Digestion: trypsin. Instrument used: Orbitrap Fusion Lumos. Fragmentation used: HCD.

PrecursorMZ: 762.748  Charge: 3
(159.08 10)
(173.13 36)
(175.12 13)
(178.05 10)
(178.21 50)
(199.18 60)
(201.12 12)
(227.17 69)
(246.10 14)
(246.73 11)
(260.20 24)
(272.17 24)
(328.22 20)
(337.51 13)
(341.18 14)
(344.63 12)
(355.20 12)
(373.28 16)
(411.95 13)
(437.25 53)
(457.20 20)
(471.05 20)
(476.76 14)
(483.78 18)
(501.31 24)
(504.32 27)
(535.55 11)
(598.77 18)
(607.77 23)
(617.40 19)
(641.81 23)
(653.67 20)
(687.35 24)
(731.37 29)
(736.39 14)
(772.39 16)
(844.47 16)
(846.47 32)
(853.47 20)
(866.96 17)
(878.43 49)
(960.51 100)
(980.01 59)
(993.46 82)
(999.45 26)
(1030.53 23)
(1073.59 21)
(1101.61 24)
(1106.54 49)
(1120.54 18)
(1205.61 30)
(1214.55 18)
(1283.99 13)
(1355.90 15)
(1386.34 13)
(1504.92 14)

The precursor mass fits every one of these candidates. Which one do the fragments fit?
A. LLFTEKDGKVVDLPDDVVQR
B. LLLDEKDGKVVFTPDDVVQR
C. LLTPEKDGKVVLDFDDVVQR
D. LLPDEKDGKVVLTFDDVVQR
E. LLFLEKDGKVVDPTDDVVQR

It's C: LLTPEKDGKVVLDFDDVVQR. Ion types: b and y; matched: 5 for A, 5 for B, 12 for C, 6 for D and 5 for E.

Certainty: secure
Assignments: y1 (175.12), a2 (199.18), b2 (227.17), b3 (328.22), internal-PEK (355.20), y4 (501.31), y17^3 (653.67), y18^3 (687.35), y6 (731.37), y13-H2O^2 (736.39), y15^2 (866.96), y7 (878.43), y17^2 (980.01), y8 (993.46), y18^2 (1030.53), y9 (1106.54), y10 (1205.61)